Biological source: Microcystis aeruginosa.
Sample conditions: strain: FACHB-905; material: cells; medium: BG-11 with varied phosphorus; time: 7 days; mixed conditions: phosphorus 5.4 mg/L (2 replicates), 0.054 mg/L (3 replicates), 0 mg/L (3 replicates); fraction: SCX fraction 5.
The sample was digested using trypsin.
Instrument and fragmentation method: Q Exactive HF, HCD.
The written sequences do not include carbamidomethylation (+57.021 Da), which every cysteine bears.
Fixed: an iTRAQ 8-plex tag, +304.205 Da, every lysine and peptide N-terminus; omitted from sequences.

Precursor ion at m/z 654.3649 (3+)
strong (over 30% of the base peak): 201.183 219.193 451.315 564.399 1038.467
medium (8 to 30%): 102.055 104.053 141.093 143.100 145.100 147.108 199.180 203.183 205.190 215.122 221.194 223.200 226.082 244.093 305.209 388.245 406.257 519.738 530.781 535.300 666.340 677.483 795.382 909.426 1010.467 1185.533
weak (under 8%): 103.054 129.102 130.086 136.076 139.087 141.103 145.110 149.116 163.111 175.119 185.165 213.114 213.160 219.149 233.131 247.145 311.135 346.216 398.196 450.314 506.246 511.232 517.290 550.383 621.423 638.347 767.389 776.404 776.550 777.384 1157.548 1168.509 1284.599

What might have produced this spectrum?
TEMENEFVLIK (almost certain, 99%)

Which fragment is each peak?
102.055 = Imm-E; 104.053 = Imm-M; 185.165 = int VL-CO; 213.160 = int VL; 219.149 = int FV-CO; 226.082 = int EN-H2O; 244.093 = int EN; 247.145 = int FV; 305.209 = cleaved tag; 406.257 = b1; 451.315 = y1; 517.290 = b2-H2O; 535.300 = b2; 564.399 = y2; 638.347 = a3; 666.340 = b3; 677.483 = y3; 767.389 = a4; 776.550 = y4; 795.382 = b4; 909.426 = b5; 1010.467 = a6; 1038.467 = b6; 1168.509 = b7-NH3; 1185.533 = b7; 1284.599 = b8

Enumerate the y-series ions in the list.
y1, y2, y3 and y4.

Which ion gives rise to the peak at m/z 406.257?
That peak, m/z 406.257, is b1: the first residue (T), charge 1+.

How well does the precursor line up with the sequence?
The calculated m/z equals 654.3673; accordingly, the error equals -3.7 ppm.

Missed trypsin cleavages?
No, none.